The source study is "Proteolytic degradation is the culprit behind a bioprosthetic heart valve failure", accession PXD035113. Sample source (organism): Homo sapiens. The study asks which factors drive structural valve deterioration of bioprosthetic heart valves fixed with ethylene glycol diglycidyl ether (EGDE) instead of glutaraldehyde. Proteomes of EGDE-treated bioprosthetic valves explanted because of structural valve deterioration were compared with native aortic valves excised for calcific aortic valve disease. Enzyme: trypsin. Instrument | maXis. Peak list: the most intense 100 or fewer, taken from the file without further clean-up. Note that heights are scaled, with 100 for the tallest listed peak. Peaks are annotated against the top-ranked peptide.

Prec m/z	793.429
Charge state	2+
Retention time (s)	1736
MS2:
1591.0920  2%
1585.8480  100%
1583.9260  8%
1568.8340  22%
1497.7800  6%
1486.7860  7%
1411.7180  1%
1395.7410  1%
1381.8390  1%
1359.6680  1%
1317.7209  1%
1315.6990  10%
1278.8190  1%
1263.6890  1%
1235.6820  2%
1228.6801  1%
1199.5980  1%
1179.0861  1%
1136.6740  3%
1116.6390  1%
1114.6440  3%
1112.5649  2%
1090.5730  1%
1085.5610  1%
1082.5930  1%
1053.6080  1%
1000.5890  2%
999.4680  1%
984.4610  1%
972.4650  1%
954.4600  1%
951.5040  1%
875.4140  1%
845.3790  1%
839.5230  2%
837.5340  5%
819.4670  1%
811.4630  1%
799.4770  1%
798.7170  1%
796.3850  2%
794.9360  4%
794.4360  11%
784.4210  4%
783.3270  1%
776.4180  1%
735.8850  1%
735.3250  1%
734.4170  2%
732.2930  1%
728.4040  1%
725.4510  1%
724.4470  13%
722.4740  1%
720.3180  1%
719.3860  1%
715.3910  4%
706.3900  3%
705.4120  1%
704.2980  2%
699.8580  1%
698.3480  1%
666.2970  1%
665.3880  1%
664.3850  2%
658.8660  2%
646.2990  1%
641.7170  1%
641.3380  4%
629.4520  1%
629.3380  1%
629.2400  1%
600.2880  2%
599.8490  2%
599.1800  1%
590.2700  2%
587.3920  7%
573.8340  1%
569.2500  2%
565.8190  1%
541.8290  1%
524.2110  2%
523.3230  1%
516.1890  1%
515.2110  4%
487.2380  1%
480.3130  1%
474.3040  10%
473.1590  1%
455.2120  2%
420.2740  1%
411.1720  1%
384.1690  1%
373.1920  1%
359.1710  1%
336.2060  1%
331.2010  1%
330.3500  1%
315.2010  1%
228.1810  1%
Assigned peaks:
474.30  y4
587.39  y5
600.29  b11^2+
706.39  y12-H2O^2+
715.39  y12^2+
724.45  y6
725.45  y6 13C
732.29  b7-NH3
784.42  prec-H2O^2+
837.53  y7
845.38  b8-NH3
999.47  b9
1000.59  y8
1112.56  b10
1114.64  y9
1199.60  b11
1228.68  y10
1315.70  y11
1411.72  b13
1486.79  y13
1585.85  prec
Shortlist:
  VGNSNNYLHLSVLR	firm, 99%
PTMs: none
Matched intensity: 55%
Bonds covered: 12 of 13
Protein: Complement C3 (C3, P01024)
Neutral mass: 1584.843 Da
Specificity: one end was not made by the enzyme